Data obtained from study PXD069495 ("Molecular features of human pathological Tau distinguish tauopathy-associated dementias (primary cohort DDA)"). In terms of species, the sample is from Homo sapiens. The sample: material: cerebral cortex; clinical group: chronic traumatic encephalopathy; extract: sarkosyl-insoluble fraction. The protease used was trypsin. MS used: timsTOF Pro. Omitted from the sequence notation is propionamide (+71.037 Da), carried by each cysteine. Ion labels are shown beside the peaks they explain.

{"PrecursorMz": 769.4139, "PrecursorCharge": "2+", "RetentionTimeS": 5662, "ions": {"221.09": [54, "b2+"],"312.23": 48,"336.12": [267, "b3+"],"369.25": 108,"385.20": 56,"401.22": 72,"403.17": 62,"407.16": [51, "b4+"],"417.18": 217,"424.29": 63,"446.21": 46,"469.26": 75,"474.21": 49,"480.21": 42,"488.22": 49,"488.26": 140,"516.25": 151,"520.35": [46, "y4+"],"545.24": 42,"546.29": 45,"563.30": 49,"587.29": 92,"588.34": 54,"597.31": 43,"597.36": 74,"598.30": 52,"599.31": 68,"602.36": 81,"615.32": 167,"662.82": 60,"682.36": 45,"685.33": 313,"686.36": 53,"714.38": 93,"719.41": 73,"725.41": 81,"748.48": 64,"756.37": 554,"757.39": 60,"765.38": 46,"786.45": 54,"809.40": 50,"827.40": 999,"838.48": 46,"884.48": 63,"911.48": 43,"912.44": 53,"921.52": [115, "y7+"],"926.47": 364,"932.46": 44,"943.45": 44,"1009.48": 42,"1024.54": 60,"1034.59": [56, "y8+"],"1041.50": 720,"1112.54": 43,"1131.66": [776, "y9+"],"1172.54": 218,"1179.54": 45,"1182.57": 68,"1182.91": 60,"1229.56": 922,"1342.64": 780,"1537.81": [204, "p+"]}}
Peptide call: GYDAPLCNLLLFK, probability 0.90
Modifications: only the fixed ones; Chemical formula: C72H112N16O19S; Mass error: +7.9 ppm; Matched intensity: 16%; Cleavages seen: 6 of 12; Source protein: Long-chain-fatty-acid--CoA ligase 4 (ACSL4, O60488); Position in protein: 414-426; Species: Homo sapiens; Neutral mass: 1536.813 Da; Residues the ladder does not order: G1-Y2, C7-L9, L10-K13